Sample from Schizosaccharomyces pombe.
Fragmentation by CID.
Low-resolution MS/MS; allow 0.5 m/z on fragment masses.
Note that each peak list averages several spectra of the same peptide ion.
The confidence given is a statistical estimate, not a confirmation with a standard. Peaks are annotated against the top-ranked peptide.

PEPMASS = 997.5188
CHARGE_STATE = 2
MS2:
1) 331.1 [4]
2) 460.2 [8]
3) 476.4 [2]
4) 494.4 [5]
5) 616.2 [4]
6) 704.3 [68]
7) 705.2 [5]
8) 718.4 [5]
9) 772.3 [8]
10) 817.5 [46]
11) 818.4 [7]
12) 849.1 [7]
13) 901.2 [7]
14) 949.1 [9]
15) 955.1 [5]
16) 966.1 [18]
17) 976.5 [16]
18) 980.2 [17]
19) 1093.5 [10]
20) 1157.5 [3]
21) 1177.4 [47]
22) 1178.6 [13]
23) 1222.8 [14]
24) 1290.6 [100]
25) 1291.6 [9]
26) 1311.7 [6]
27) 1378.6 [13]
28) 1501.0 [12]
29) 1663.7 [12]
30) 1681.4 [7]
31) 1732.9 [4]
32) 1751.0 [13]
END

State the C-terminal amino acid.
That is glutamine (Q).

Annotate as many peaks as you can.
331.1: y3, 460.2: b4, 494.4: y4, 616.2: b6, 704.3: y6, 705.2: y6 isotope, 772.3: b8, 817.5: y7, 818.4: y7 isotope, 901.2: b9, 1093.5: y9, 1177.4: b11, 1178.6: b11 isotope, 1222.8: y10, 1290.6: b12, 1291.6: b12 isotope, 1378.6: y12, 1501.0: b14, 1663.7: b15, 1732.9: b16-H2O, 1751.0: b16

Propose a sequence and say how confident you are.
NVVM(ox)GVGVEYLLPIYSPQ
Reliability: 0.99

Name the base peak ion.
m/z 1290.6 = b12; the first 12 residues (NVVMGVGVEYLL), charge 1+.

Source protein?
Large ribosomal subunit protein bL19m (img1, Q9UT87), residues 116 to 133.

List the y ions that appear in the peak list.
y3, y4, y6, y7, y9, y10 and y12.

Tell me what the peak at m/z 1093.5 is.
That's y9 at m/z 1093.5, in other words the last 9 residues (YLLPIYSPQ), charge 1+.